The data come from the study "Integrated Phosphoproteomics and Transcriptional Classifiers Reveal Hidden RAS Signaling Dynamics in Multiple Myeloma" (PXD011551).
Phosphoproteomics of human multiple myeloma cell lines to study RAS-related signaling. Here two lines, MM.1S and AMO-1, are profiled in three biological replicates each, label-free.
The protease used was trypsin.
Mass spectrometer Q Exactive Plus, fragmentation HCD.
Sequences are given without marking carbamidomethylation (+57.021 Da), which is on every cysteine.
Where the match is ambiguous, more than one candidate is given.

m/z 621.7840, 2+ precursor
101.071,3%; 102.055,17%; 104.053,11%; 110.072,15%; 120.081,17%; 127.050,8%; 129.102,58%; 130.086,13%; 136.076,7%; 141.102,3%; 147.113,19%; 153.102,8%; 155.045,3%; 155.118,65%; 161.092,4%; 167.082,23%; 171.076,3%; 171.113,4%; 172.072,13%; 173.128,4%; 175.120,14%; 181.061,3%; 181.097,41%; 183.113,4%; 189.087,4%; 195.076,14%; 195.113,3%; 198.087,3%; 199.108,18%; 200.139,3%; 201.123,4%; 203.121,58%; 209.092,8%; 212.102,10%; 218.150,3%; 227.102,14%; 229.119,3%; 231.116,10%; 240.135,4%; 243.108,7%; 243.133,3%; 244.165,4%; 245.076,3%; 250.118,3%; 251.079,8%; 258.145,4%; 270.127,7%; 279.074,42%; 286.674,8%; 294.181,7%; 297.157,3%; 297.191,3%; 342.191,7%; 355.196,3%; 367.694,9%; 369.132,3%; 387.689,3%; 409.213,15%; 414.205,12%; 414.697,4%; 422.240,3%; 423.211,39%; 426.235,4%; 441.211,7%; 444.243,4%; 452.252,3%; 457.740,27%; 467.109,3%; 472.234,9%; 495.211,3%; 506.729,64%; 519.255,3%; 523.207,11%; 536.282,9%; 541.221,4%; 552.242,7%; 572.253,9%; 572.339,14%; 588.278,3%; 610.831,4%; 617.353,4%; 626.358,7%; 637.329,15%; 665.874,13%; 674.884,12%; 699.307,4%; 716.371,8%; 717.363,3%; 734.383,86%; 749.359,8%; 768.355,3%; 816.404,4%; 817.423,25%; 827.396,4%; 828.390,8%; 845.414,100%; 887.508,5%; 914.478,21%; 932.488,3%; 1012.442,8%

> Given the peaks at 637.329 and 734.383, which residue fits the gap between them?
For a gap of 97.054, the match is proline (P), with residue mass 97.053.

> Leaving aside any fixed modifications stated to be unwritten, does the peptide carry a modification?
Yes. Modification entry: phosphorylation on T4.

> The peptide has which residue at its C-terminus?
Lysine (K)

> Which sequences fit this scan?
{"VMPT[Phospho]PTNQFK": "confident, 99%"}

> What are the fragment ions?
101.071: Q immonium, 104.053: M immonium, 120.081: F immonium, 129.102: y1-H2O, 130.086: y1-NH3, 147.113: y1, 203.121: a2, 231.116: b2, 294.181: y2, 367.694: y6^2, 409.213: y7-H3PO4^2, 422.240: y3, 441.211: internal PTNQ, 457.740: y8-H3PO4^2, 506.729: y8^2, 519.255: y4-NH3, 536.282: y4, 572.253: y9^2, 588.278: internal PTNQF, 637.329: y5, 716.371: y6-H2O, 717.363: y6-NH3, 734.383: y6, 817.423: y7-H3PO4, 914.478: y8-H3PO4, 1012.442: y8

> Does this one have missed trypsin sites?
There are none.

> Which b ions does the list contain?
b2.

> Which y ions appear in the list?
y1, y2, y3, y4, y5, y6, y8 and y9.